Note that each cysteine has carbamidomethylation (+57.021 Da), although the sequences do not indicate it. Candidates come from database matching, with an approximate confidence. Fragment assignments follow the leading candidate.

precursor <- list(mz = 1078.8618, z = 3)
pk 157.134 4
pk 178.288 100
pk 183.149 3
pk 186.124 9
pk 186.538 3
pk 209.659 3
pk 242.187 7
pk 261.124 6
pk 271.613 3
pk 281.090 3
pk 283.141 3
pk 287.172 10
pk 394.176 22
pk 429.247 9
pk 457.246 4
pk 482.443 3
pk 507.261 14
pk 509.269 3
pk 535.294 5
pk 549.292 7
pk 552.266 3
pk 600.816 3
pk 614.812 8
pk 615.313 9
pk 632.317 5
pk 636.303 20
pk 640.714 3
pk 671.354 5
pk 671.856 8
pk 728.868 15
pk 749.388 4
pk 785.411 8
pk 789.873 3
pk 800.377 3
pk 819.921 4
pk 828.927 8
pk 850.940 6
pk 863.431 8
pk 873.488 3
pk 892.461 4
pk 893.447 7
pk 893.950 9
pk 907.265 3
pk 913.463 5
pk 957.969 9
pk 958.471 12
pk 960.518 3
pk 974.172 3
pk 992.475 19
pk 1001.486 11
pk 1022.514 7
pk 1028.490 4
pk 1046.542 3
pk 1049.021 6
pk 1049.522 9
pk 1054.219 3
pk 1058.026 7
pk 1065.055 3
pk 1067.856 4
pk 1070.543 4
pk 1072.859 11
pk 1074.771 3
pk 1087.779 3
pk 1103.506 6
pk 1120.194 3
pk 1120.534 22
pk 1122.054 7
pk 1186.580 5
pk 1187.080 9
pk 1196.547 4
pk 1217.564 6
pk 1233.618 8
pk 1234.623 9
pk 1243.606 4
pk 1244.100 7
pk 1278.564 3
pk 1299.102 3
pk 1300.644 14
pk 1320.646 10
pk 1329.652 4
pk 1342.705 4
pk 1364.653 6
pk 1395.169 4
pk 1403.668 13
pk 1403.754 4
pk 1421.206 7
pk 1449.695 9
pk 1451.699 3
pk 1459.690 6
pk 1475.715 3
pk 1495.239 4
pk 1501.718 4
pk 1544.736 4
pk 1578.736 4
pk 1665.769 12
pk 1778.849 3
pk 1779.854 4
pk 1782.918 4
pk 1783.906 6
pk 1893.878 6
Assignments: 394.176 -> y3 +CSK, 507.261 -> y4 +I, 636.303 -> y5 +E, 749.388 -> y6 +I, 863.431 -> y7 +N, 992.475 -> y8 +E, 1120.534 -> y9 +Q, 1233.618 -> y10 +L, 1320.646 -> y11 +S, 1449.695 -> y12 +E, 1578.736 -> y13 +E, 789.873 -> y13²⁺, 1665.769 -> y14 +S, 1778.849 -> y15 +L, 1893.878 -> y16 +D, 1403.668 -> y24²⁺, 429.247 -> b5, 873.488 -> b9, 960.518 -> b10 +S, 549.292 -> b11²⁺ +H, 614.812 -> b12²⁺ +M, 671.354 -> b13²⁺ +I, 728.868 -> b14²⁺ +D, 785.411 -> b15²⁺ +L, 828.927 -> b16²⁺ +S, 893.447 -> b17²⁺ +E, 957.969 -> b18²⁺ +E, 1001.486 -> b19²⁺ +S, 1058.026 -> b20²⁺ +L, 1122.054 -> b21²⁺ +Q, 1186.580 -> b22²⁺ +E, 1243.606 -> b23²⁺ +N, 1364.653 -> b25²⁺ +IE, 1421.206 -> b26²⁺ +I, 1544.736 -> b28²⁺ +CS, 1103.506 -> y9-NH3, 1395.169 -> y24-NH3²⁺, 283.141 -> b4-H2O, 509.269 -> b6-NH3, 819.921 -> b16-H2O²⁺, 1049.021 -> b20-H2O²⁺, 1049.522 -> b20-NH3²⁺, 1072.859 -> precursor-H2O³⁺, 186.124 -> internal GK, 287.172 -> internal TGK, 615.313 -> b12²⁺ isotope, 671.856 -> b13²⁺ isotope, 893.950 -> b17²⁺ isotope, 958.471 -> b18²⁺ isotope, 1187.080 -> b22²⁺ isotope, 1234.623 -> y10 isotope, 1244.100 -> b23²⁺ isotope, 1779.854 -> y15 isotope
Ranked matches:
1. AATGKPLFSSHMIDLSEESLQENIEICSK [high]
Mods: only the fixed ones | Formula: C138H224N36O49S2 | Calculated mass: 3233.5584 Da | Precursor mass error: +1.6 ppm | Share of listed intensity explained: 61% | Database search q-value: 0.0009 | Precursor neutral mass: 3233.564 Da | Termini: one end was not made by the enzyme

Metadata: The sample was taken from Escherichia coli. The study examines how the 30S ribosomal subunit is recruited to mRNAs by ribosomal protein bS1 and RNA polymerase, combining cryo-EM, single-molecule fluorescence and whole-cell cross-linking mass spectrometry. These runs are peptide size-exclusion fractions of one cross-linked E. coli sample enriched by RNA polymerase (RpoB) pull-down, each injected once or twice. Peptides were produced with trypsin as the protease. Instrument: Orbitrap Fusion Lumos, HCD.